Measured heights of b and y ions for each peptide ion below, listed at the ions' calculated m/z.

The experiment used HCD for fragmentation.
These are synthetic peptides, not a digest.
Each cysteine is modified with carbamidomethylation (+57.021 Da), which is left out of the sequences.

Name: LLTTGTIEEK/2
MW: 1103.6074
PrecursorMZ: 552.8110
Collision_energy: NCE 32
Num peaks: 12
147.113 6 y1
227.175 32 b2
276.155 12 y2
328.223 6 b3
389.203 2 y7²⁺
405.198 8 y3
518.282 6 y4
619.330 6 y5
676.351 28 y6
777.399 32 y7
878.447 100 y8
991.531 12 y9

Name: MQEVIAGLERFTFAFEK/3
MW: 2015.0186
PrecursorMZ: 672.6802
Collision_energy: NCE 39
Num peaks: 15
147.113 100 y1
260.106 96 b2
276.155 41 y2
389.149 59 b3
423.224 38 y3
494.261 15 y4
672.851 17 y11²⁺
708.370 43 y12²⁺
764.912 25 y13²⁺
814.446 12 y14²⁺
878.967 17 y15²⁺
1045.547 11 y8
1344.695 26 y11
1415.732 54 y12
1528.816 13 y13

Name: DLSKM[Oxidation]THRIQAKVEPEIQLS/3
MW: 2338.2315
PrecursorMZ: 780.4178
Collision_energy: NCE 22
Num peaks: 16
106.050 12 y1
219.134 72 y2
229.118 10 b2
347.193 42 y3
460.277 12 y4
589.319 7 y5
613.819 12 b10²⁺
649.338 6 b11²⁺
686.372 33 y6
713.385 7 b12²⁺
762.919 14 b13²⁺
827.441 45 b14²⁺
940.488 32 b16²⁺
948.504 11 y16²⁺
997.030 86 b17²⁺
1061.060 100 b18²⁺

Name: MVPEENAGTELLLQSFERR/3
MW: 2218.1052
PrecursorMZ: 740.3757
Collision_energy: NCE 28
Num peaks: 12
175.119 4 y1
231.116 15 b2
331.220 2 y2
581.341 2 y9²⁺
645.862 2 y10²⁺
724.896 10 y12²⁺
760.415 9 y13²⁺
817.436 20 y14²⁺
881.958 44 y15²⁺
946.479 23 y16²⁺
995.005 100 y17²⁺
1044.540 3 y18²⁺

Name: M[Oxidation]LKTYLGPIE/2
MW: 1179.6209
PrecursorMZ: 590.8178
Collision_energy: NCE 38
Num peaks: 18
148.060 39 y1
261.127 7 b2
261.145 8 y2
358.197 22 y3
383.712 1 b6²⁺
389.222 11 b3
412.223 4 b7²⁺
415.219 12 y4
460.749 4 b8²⁺
490.269 9 b4
517.300 2 y9²⁺
528.303 2 y5
653.333 16 b5
766.417 8 b6
823.438 100 b7
920.509 3 y8
1033.575 1 b9
1033.593 1 y9

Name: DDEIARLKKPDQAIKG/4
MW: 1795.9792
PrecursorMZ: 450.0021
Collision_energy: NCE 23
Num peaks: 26
204.134 3 y2
231.061 22 b2
258.661 1 y5²⁺
317.218 1 y3
350.667 1 b6²⁺
360.104 7 b3
364.701 3 y7²⁺
418.594 3 y11³⁺
427.898 6 b11³⁺
428.748 2 y8²⁺
442.273 24 y12³⁺
470.584 1 b12³⁺
473.188 1 b4
479.968 35 y13³⁺
492.795 1 y9²⁺
494.263 1 b13³⁺
516.314 3 y5
522.982 100 y14³⁺
531.958 1 b14³⁺
549.338 1 y10²⁺
561.325 27 y15³⁺
574.656 1 b15³⁺
641.344 1 b11²⁺
728.394 2 y7
740.891 1 b13²⁺
797.433 1 b14²⁺